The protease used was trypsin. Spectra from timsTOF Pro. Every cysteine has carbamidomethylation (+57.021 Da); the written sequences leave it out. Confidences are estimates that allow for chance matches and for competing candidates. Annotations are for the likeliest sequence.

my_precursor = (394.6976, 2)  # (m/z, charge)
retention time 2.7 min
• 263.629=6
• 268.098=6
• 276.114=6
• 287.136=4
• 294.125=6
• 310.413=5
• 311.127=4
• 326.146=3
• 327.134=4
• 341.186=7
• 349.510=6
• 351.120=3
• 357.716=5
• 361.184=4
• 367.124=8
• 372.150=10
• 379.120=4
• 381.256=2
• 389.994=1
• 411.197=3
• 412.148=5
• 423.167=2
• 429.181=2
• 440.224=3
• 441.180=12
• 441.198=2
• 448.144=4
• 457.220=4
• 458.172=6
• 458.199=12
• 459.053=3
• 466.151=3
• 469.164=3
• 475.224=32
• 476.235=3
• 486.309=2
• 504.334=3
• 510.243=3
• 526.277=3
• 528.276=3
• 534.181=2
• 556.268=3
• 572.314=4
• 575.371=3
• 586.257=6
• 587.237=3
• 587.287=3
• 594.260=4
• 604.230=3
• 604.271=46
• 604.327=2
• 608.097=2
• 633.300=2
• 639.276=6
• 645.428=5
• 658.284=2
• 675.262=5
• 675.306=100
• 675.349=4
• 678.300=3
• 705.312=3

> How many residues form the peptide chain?
Number of residues: 7.

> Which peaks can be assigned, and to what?
y2-NH3+: 287.136
y5-NH3++: 294.125
y3+: 361.184
int. AENG: 372.150
y4-H2O+: 457.220
y4-NH3+: 458.199
y4+: 475.224
y5-H2O+: 586.257
y5-NH3+: 587.237
y5+: 604.271
y6-NH3+: 658.284
y6+: 675.306

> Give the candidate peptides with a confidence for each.
  IAENGER	confident, 99%

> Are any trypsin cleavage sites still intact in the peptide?
The peptide contains none.